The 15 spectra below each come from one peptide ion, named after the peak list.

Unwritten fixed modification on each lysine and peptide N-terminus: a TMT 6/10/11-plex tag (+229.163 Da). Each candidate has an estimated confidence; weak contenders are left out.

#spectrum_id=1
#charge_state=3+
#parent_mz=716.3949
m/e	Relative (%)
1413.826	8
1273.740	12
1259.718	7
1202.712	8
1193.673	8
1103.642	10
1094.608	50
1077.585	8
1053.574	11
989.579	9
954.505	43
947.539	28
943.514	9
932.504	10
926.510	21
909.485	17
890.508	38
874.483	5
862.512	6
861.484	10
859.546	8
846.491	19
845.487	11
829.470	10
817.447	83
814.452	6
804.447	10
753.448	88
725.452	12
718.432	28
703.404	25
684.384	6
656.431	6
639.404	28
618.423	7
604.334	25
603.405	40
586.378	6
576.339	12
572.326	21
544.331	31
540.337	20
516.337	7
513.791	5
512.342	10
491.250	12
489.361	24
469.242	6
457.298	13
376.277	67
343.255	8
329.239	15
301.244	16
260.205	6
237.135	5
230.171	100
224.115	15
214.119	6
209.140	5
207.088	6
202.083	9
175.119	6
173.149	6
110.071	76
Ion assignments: 110.071 is H immonium, 209.140 is int(HV-28), 214.119 is int(VN), 230.171 is cleaved tag, 237.135 is int(HV), 376.277 is y1, 469.242 is b7-17^2+, 489.361 is y2, 491.250 is b3, 540.337 is b4-64, 576.339 is a4, 586.378 is y3-17, 603.405 is y3, 604.334 is b4, 639.404 is b5-64, 703.404 is b5, 718.432 is y4, 753.448 is b6-64, 817.447 is b6, 829.470 is y5-17, 846.491 is y5, 890.508 is b7-64, 926.510 is a7, 947.539 is y6, 954.505 is b7, 989.579 is b8-64, 1053.574 is b8, 1077.585 is y7-17, 1094.608 is y7, 1193.673 is y8
Proposed sequence: GM(ox)GLVNHVFTQDNLK
Conf.: 0.99
Measured neutral mass: 2146.163 Da

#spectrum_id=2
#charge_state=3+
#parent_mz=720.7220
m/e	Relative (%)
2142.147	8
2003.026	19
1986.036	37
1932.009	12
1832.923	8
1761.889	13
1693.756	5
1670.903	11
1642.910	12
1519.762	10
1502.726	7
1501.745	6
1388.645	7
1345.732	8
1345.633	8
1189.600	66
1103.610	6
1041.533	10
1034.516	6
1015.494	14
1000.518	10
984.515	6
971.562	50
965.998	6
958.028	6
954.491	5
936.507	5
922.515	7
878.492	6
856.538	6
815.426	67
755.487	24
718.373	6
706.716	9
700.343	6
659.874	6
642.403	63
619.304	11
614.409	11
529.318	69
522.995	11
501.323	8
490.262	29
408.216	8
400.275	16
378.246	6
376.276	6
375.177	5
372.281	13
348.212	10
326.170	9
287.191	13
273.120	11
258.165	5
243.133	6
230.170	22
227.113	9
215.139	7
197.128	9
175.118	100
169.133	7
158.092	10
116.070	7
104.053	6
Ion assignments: 104.053 is M immonium, 158.092 is y1-17, 169.133 is int(PV-28), 175.118 is y1, 197.128 is int(PV), 215.139 is int(LT), 230.170 is cleaved tag, 243.133 is int(IE), 273.120 is y2-17, 287.191 is b1, 326.170 is int(PVE), 372.281 is a2, 400.275 is b2, 408.216 is y7^2+, 490.262 is y4, 501.323 is a3, 529.318 is b3, 614.409 is a4, 619.304 is y5, 642.403 is b4, 718.373 is y6, 755.487 is b5, 815.426 is y7, 856.538 is b6, 954.491 is y8-17, 971.562 is b7, 984.515 is b16-18^2+, 1041.533 is y9-17, 1189.600 is y10, 1345.732 is b10, 1388.645 is y12-17, 1642.910 is a13, 1670.903 is b13, 1986.036 is b16
Proposed sequence: GIEILTDMSRPVELSDR
Conf.: 0.99
Measured neutral mass: 2159.144 Da

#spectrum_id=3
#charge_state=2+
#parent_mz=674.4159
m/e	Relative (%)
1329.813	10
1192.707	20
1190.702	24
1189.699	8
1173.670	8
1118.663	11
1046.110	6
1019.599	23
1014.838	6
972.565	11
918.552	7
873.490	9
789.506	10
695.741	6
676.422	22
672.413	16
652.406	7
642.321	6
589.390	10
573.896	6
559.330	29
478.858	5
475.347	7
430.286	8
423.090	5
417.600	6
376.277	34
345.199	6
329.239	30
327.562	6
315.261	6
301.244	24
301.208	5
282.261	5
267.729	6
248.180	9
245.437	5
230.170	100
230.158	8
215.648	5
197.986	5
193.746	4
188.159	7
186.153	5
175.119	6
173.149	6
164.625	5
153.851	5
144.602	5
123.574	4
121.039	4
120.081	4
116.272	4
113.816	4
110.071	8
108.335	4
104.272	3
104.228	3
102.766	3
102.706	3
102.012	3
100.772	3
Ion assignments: 230.170 is cleaved tag, 301.244 is a1, 329.239 is b1, 376.277 is y1, 430.286 is b2, 475.347 is y2, 559.330 is b3, 589.390 is y3, 672.413 is b4, 676.422 is y4, 789.506 is y5, 873.490 is b6, 918.552 is y6, 972.565 is b7, 1019.599 is y7
Proposed sequence: VTEISNVK
Conf.: 0.99
Measured neutral mass: 1346.817 Da

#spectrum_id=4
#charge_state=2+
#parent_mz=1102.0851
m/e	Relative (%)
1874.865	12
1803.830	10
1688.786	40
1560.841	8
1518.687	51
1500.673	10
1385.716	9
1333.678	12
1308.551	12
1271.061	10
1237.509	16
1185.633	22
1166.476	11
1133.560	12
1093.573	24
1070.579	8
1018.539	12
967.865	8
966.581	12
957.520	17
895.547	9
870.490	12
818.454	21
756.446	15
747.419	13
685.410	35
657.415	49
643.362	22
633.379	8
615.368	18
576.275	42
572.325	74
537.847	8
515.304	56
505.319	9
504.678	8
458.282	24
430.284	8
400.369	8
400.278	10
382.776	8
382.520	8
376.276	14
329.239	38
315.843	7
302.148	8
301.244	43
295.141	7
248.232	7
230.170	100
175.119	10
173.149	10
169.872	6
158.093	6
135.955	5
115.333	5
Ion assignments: 230.170 is cleaved tag, 301.244 is a1, 329.239 is b1, 376.276 is y1, 430.284 is a2, 458.282 is b2, 505.319 is y2, 572.325 is b3, 615.368 is y3-18, 633.379 is y3, 643.362 is b4, 747.419 is y4, 756.446 is b5, 818.454 is y5, 870.490 is b6, 957.520 is b7, 1018.539 is y7, 1093.573 is prec-17^2+, 1133.560 is y8, 1185.633 is b9, 1333.678 is y10, 1385.716 is b11
Proposed sequence: VENALNSIDAEANQEK
Conf.: 0.99
Measured neutral mass: 2202.156 Da

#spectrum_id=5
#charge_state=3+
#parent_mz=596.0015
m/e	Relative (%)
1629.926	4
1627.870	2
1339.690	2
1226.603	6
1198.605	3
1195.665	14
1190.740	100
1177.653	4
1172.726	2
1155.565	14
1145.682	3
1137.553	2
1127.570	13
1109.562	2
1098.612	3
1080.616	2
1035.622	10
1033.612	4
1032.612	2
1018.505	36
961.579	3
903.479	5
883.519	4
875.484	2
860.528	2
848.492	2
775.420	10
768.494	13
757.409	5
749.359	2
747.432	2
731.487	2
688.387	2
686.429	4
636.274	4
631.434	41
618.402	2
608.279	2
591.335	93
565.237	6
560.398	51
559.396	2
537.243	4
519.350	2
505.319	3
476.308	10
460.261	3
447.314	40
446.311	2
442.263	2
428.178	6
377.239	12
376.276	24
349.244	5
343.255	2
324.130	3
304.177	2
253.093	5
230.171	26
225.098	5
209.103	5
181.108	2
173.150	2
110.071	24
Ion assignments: 110.071 is H immonium, 181.108 is int(HA-28), 209.103 is int(HA), 225.098 is int(DH-28), 230.171 is cleaved tag, 253.093 is int(DH), 324.130 is int(DHA), 349.244 is a1, 376.276 is y1, 377.239 is b1, 428.178 is int(DPSQ), 442.263 is y6^2+, 447.314 is y2, 476.308 is b2, 560.398 is y3, 565.237 is int(PSQDH), 591.335 is b3, 631.434 is y4, 636.274 is int(PSQDHA), 688.387 is b4, 757.409 is b5-18, 768.494 is y5, 775.420 is b5, 875.484 is a6, 883.519 is y6, 903.479 is b6, 1018.505 is b7, 1098.612 is y8, 1127.570 is a8, 1137.553 is b8-18, 1155.565 is b8, 1177.653 is y9-18, 1195.665 is y9, 1198.605 is a9, 1226.603 is b9, 1339.690 is b10
Proposed sequence: FVDPSQDHALAK
Conf.: 0.99
Measured neutral mass: 1784.983 Da

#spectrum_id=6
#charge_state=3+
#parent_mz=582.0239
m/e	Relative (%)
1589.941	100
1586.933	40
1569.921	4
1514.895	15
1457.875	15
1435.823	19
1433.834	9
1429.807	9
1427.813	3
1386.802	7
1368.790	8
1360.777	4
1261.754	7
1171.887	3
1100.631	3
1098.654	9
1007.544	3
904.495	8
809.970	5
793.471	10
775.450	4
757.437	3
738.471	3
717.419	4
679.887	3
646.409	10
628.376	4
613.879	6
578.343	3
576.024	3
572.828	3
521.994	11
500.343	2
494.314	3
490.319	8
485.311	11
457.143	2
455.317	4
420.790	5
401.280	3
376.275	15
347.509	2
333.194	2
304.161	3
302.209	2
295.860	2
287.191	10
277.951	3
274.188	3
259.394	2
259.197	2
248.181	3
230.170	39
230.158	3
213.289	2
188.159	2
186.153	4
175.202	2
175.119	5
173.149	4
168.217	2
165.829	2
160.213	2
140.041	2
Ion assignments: 230.170 is cleaved tag, 259.197 is a1, 287.191 is b1, 376.275 is y1, 420.790 is b4^2+, 455.317 is a3, 485.311 is b5^2+, 490.319 is y2, 576.024 is prec-18^3+, 578.343 is b7^2+, 646.409 is y4, 757.437 is y5-18, 775.450 is y5, 904.495 is y6, 1098.654 is b6, 1261.754 is y7, 1368.790 is b9, 1457.875 is y9
Proposed sequence: GPVKEEGVNK
Conf.: 0.99
Measured neutral mass: 1743.050 Da

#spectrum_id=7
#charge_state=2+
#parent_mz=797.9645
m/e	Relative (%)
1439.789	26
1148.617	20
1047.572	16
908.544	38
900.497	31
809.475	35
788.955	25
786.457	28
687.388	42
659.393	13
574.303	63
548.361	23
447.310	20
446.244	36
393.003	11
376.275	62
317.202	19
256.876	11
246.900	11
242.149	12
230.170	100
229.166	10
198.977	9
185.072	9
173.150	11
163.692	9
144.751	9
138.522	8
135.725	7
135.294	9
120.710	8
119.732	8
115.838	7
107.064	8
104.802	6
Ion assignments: 230.170 is cleaved tag, 242.149 is int(QL), 317.202 is b1, 376.275 is y1, 446.244 is b2, 447.310 is y2, 548.361 is y3, 574.303 is b3, 659.393 is a4, 687.388 is b4, 786.457 is b5, 788.955 is prec-18^2+, 809.475 is y5, 900.497 is b6, 908.544 is y6, 1047.572 is b7, 1148.617 is b8
Proposed sequence: SEQLVNFTAK
Conf.: 0.99
Measured neutral mass: 1593.914 Da

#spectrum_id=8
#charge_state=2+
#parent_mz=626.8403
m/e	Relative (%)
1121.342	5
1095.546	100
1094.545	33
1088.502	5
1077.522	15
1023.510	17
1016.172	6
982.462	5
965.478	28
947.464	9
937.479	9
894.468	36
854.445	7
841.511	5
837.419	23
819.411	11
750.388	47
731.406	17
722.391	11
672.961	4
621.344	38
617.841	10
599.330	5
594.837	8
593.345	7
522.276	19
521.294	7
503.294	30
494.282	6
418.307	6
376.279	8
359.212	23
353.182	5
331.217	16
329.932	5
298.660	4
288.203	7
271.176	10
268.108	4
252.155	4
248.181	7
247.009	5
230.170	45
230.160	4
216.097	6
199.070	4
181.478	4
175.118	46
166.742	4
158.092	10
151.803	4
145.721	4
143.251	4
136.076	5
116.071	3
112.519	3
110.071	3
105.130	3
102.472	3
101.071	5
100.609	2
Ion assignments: 101.071 is Q immonium, 136.076 is Y immonium, 158.092 is y1-17, 175.118 is y1, 216.097 is int(SQ), 230.170 is cleaved tag, 271.176 is y2-17, 288.203 is y2, 331.217 is a1, 359.212 is b1, 494.282 is a2, 503.294 is y4, 522.276 is b2, 593.345 is a3, 617.841 is prec-18^2+, 621.344 is b3, 722.391 is a4, 731.406 is y6, 750.388 is b4, 819.411 is b5-18, 837.419 is b5, 894.468 is y7, 937.479 is a6, 947.464 is b6-18, 965.478 is b6
Proposed sequence: EYVESQLR
Conf.: 0.99
Measured neutral mass: 1251.666 Da

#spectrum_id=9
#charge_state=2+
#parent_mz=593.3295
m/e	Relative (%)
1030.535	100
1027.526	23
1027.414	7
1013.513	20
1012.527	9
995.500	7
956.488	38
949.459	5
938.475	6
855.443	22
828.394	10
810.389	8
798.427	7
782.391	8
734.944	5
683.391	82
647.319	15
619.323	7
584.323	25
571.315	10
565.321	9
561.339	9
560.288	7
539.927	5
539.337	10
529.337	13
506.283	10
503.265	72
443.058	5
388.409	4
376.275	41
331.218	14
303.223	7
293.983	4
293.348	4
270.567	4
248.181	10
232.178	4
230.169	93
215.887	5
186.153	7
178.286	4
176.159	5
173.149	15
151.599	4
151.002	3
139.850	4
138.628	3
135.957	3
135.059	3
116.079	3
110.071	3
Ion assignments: 230.169 is cleaved tag, 303.223 is a1, 331.218 is b1, 376.275 is y1, 503.265 is b3, 539.337 is y2, 560.288 is b4, 584.323 is prec-18^2+, 619.323 is a5, 647.319 is b5, 683.391 is y4, 782.391 is a6, 798.427 is y5, 810.389 is b6, 855.443 is y6
Proposed sequence: TGDGSYK
Conf.: 0.99
Measured neutral mass: 1184.644 Da

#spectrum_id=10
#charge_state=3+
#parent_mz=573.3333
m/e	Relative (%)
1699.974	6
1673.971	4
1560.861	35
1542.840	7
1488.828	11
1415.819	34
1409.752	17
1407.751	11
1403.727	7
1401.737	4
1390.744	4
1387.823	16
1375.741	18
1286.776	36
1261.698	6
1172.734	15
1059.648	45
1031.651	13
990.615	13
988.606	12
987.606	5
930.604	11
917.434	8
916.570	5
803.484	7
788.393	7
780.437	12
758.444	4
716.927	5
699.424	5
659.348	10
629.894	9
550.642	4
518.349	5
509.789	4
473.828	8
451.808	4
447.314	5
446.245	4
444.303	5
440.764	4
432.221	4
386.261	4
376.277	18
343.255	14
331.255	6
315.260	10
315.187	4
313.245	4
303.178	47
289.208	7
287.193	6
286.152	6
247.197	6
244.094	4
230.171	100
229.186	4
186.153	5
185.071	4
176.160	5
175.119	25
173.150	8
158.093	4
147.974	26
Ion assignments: 158.093 is y1-17, 175.119 is y1, 230.171 is cleaved tag, 286.152 is y2-17, 303.178 is y2, 315.260 is a1, 343.255 is b1, 432.221 is y3, 444.303 is b2, 659.348 is y5, 788.393 is y6, 917.434 is y7, 930.604 is b4, 1031.651 is a5, 1059.648 is b5, 1172.734 is b6, 1286.776 is b7, 1375.741 is y9, 1387.823 is a8, 1415.819 is b8
Proposed sequence: LTKEEINEQR
Conf.: 0.99
Measured neutral mass: 1716.978 Da

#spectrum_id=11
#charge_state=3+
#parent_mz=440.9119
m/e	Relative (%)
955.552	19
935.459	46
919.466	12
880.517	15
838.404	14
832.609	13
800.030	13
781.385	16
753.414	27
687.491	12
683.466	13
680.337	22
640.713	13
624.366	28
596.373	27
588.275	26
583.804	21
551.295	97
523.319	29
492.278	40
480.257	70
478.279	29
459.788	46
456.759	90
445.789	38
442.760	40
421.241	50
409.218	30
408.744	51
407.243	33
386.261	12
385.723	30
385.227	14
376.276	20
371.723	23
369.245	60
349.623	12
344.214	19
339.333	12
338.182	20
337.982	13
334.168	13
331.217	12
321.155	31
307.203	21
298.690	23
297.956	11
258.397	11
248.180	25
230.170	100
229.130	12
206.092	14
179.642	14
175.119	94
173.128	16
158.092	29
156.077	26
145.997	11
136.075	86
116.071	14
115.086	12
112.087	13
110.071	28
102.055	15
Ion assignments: 102.055 is E immonium, 112.087 is R-17 immonium, 136.075 is Y immonium, 158.092 is y1-17, 175.119 is y1, 230.170 is cleaved tag, 321.155 is y2-17, 338.182 is y2, 385.723 is b5^2+, 409.218 is y3, 421.241 is b6^2+, 456.759 is b7^2+, 480.257 is y4, 492.278 is b8^2+, 523.319 is b3-17, 551.295 is y5, 624.366 is b4-17, 680.337 is y6, 753.414 is b5-17, 781.385 is y7, 838.404 is y8, 935.459 is y9
Proposed sequence: RPGTEAAAYR
Conf.: 0.99
Measured neutral mass: 1319.714 Da

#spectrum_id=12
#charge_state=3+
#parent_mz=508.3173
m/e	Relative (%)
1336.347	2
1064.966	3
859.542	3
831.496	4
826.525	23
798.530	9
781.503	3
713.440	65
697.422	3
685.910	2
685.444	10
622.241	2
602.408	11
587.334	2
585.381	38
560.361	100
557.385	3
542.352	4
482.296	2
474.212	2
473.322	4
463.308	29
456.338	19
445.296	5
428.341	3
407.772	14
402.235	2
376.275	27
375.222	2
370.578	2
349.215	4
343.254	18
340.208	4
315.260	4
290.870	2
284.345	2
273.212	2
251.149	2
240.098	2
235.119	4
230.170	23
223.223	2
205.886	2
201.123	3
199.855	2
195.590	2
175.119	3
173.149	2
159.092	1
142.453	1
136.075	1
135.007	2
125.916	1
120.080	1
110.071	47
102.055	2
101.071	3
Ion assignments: 101.071 is Q immonium, 102.055 is E immonium, 110.071 is H immonium, 230.170 is cleaved tag, 235.119 is int(HP), 251.149 is int(IH), 315.260 is a1, 340.208 is y4-18^2+, 343.254 is b1, 349.215 is y4^2+, 376.275 is y1, 428.341 is a2, 445.296 is y2-18, 456.338 is b2, 463.308 is y2, 482.296 is b6^2+, 542.352 is y3-18, 557.385 is a3, 560.361 is y3, 585.381 is b3, 685.444 is a4, 697.422 is y4, 713.440 is b4, 798.530 is a5, 826.525 is b5
Proposed sequence: LIEQIHPSK
Conf.: 0.99
Measured neutral mass: 1521.930 Da

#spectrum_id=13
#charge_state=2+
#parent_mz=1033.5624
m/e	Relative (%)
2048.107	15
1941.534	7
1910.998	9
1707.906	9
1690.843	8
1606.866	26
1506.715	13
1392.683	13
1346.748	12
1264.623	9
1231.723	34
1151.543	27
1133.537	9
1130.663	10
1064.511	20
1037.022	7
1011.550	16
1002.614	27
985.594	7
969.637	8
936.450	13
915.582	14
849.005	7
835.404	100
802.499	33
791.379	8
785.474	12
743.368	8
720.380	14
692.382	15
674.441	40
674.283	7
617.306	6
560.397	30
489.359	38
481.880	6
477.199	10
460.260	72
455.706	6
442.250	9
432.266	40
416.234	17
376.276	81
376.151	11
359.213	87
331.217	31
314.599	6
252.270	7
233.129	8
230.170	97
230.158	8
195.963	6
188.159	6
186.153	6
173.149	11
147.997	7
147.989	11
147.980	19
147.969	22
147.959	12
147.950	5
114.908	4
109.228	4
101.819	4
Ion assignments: 230.170 is cleaved tag, 331.217 is a1, 359.213 is b1, 376.151 is int(PYD), 376.276 is y1, 432.266 is a2, 442.250 is b2-18, 460.260 is b2, 477.199 is int(TPYD), 489.359 is y2, 560.397 is y3, 674.441 is y4, 692.382 is a4, 720.380 is b4, 785.474 is y5-17, 802.499 is y5, 835.404 is b5, 915.582 is y6, 936.450 is b6, 985.594 is y7-17, 1002.614 is y7, 1064.511 is b7, 1130.663 is y8, 1133.537 is b8-18, 1151.543 is b8, 1231.723 is y9, 1264.623 is b9, 1346.748 is y10, 1392.683 is b10, 1506.715 is b11, 1606.866 is y12, 1690.843 is b13, 1707.906 is y13
Proposed sequence: ETPYDTQSLQNALK
Conf.: 0.99
Measured neutral mass: 2065.110 Da

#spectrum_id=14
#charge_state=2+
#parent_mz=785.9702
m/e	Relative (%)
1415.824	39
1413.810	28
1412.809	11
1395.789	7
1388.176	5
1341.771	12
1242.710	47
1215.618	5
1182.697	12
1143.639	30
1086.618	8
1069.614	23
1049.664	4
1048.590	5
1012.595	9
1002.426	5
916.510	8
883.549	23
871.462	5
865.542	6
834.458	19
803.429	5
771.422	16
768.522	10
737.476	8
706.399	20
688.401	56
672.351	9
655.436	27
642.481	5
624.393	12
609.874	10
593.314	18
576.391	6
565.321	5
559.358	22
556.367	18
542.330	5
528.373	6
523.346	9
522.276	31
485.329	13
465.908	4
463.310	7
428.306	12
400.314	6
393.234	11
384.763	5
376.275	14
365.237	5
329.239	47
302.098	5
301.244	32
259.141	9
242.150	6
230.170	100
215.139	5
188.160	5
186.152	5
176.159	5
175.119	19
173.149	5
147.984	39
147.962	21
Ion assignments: 175.119 is y1, 215.139 is int(IT), 230.170 is cleaved tag, 259.141 is y2-17, 301.244 is a1, 302.098 is int(DEG), 329.239 is b1, 400.314 is a2, 428.306 is b2, 485.329 is b3, 528.373 is a4, 542.330 is y5-17, 556.367 is b4, 559.358 is y5, 655.436 is b5, 688.401 is y6, 768.522 is b6, 803.429 is y7, 865.542 is b7-18, 883.549 is b7, 916.510 is y8, 1012.595 is b8, 1069.614 is b9, 1086.618 is y10, 1143.639 is y11, 1182.697 is b10, 1242.710 is y12
Proposed sequence: VVGAVIDEGLITR
Conf.: 0.99
Measured neutral mass: 1569.926 Da

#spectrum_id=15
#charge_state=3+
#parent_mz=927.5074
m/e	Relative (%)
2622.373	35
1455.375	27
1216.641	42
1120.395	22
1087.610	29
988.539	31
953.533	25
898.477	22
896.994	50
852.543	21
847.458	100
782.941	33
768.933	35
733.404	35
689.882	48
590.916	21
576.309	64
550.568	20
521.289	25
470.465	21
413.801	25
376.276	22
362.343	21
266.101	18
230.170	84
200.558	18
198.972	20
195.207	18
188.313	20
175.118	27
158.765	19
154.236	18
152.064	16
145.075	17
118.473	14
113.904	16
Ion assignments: 175.118 is y1, 230.170 is cleaved tag, 521.289 is b2, 576.309 is y5, 689.882 is b7^2+, 733.404 is b8^2+, 782.941 is b9^2+, 847.458 is b10^2+, 896.994 is b11^2+, 953.533 is b12^2+, 988.539 is y9, 1087.610 is y10, 1216.641 is y11
Proposed sequence: YQLEKEESVEVLAIDNTSVR
Conf.: 0.90
Measured neutral mass: 2779.500 Da

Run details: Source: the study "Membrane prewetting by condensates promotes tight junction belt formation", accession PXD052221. organism=Canis lupus familiaris. Time-resolved APEX2 proximity proteomics of ZO-1 in MDCK-II cells after a calcium switch, to follow how tight junction composition changes during belt assembly. Samples are compared with the calcium-depleted state (time zero) using TMT10plex labelling. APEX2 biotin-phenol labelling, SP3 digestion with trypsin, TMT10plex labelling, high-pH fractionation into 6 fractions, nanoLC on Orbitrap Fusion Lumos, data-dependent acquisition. The peptides result from digestion with trypsin. The instrument was Orbitrap Fusion Lumos.